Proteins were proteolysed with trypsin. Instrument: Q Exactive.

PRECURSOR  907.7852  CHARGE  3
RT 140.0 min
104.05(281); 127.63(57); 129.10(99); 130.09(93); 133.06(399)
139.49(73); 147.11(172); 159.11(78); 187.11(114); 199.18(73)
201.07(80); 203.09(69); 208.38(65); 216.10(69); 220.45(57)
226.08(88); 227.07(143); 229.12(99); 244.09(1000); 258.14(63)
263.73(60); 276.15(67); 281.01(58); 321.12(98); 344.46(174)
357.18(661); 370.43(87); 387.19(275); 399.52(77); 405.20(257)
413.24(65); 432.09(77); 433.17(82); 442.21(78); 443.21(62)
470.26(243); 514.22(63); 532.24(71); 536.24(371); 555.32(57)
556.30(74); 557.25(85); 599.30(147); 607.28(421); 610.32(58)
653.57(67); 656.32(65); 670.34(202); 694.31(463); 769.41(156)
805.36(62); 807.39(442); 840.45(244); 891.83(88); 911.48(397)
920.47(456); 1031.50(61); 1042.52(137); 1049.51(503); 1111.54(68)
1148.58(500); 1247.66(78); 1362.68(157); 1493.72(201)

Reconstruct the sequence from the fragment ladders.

For the precursor at m/z 907.7852 in charge state 3+, the neutral mass is 2720.334 Da.

y ions read from the C-terminal end; the starting point is water plus a proton (19.018):
y1 147.11: +128.09 = K
y2 276.15: +129.04 = E
y3 405.20: +129.05 = E
y4 536.24: +131.04 = M
y5 607.28: +71.04 = A
y6 694.31: +87.03 = S
y7 807.39: +113.08 = L/I
y8 920.47: +113.08 = L/I
y9 1049.51: +129.04 = E
y10 1148.58: +99.07 = V
y11 1247.66: +99.08 = V
y12 1362.68: +115.02 = D
y13 1493.72: +131.04 = M
Remainder from the last y ion to MH+: 1227.62 = a gap (residues unknown)

b series, reading in from the N-terminus, initial value a proton (1.007):
b2 244.09: +243.08 = a gap that could be D + Q, or E + N, or G + W
b3 357.18: +113.09 = L/I
b4 470.26: +113.08 = L/I
b5 599.30: +129.04 = E
b6 670.34: +71.04 = A
b7 769.41: +99.07 = V
b8 840.45: +71.04 = A
b9 911.48: +71.03 = A
b10 1042.52: +131.04 = M

From b 1042.52, y 1493.72 and the neutral mass: 186.11 = a gap that could be S + V

Putting the steps together: [gap 243.08]LLEAVAAM[gap 186.11]MDVVELLSAMEEK. This is not a full sequence. Read L as L or I.

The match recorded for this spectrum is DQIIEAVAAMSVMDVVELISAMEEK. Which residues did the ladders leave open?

The gap of 243.08 is DQ, calculated 243.086.
The gap of 186.11 is SV, calculated 186.100.
Its calculated mass is 2720.332 Da, and the precursor gives 2720.334.

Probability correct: 99%
Identified fragments: 147.11 = y1+; 276.15 = y2+; 405.20 = y3+; 536.24 = y4+; 607.28 = y5+; 694.31 = y6+; 807.39 = y7+; 920.47 = y8+; 1049.51 = y9+; 1148.58 = y10+; 1247.66 = y11+; 1362.68 = y12+; 1493.72 = y13+; 244.09 = b2+; 357.18 = b3+; 470.26 = b4+; 599.30 = b5+; 670.34 = b6+; 769.41 = b7+; 840.45 = b8+; 911.48 = b9+; 1042.52 = b10+; 129.10 = y1-H2O+; 130.09 = y1-NH3+; 258.14 = y2-H2O+; 387.19 = y3-H2O+; 1031.50 = y9-H2O+; 226.08 = b2-H2O+; 227.07 = b2-NH3+; 1111.54 = b11-H2O+; 216.10 = a2+; 159.11 = internal SV-CO; 187.11 = internal SV; 203.09 = internal AM; 229.12 = internal VE; 413.24 = internal IEAV; 433.17 = internal SVMD; 443.21 = internal DVVE; 104.05 = imm(M)